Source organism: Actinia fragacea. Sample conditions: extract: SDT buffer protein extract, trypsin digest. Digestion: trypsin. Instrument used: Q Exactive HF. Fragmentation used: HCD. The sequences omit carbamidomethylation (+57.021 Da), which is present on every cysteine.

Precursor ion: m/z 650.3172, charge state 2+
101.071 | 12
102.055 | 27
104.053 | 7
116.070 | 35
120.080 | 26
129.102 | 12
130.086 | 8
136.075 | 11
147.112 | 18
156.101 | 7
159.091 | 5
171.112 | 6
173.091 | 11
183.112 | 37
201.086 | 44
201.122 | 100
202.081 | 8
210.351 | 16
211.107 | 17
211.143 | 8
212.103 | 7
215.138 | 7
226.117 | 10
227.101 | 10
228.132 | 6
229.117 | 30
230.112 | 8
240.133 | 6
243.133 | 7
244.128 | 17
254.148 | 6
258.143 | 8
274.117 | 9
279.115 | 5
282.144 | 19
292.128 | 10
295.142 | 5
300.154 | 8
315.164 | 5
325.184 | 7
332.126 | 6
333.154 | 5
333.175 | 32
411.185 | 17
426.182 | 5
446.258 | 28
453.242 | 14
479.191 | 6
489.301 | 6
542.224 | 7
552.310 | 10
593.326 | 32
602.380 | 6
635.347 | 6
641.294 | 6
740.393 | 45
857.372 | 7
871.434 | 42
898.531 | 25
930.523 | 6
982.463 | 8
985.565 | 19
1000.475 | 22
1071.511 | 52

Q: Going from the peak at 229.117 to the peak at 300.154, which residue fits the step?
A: Difference 71.037, in line with alanine (A) (residue mass 71.037).

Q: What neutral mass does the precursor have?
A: M = (m/z − 1.00728) × 2 = 1298.620 Da.

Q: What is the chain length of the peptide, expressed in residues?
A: 11 residues in total.

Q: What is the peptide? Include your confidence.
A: EVAEMFFLGEK (99%)

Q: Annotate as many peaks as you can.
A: [(102.055, "a1"), (104.053, "immonium M"), (120.080, "immonium F"), (129.102, "y1-H2O"), (130.086, "y1-NH3"), (147.112, "y1"), (171.112, "internal VA"), (173.091, "internal AE-CO"), (201.086, "internal AE"), (201.122, "a2"), (211.107, "b2-H2O"), (229.117, "b2"), (258.143, "y2-H2O"), (279.115, "internal MF"), (282.144, "b3-H2O"), (295.142, "internal FF"), (300.154, "b3"), (315.164, "y3-H2O"), (332.126, "internal AEM"), (333.175, "y3"), (411.185, "b4-H2O"), (426.182, "internal MFF"), (446.258, "y4"), (479.191, "internal AEMF"), (542.224, "b5-H2O"), (593.326, "y5"), (740.393, "y6"), (871.434, "y7"), (982.463, "y8-H2O"), (1000.475, "y8"), (1071.511, "y9")]

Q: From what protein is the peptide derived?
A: Uncharacterized protein LOC116292208 isoform X1 (LOC116292208, A0A6P8HRL9, Actinia tenebrosa), residues 840 to 850.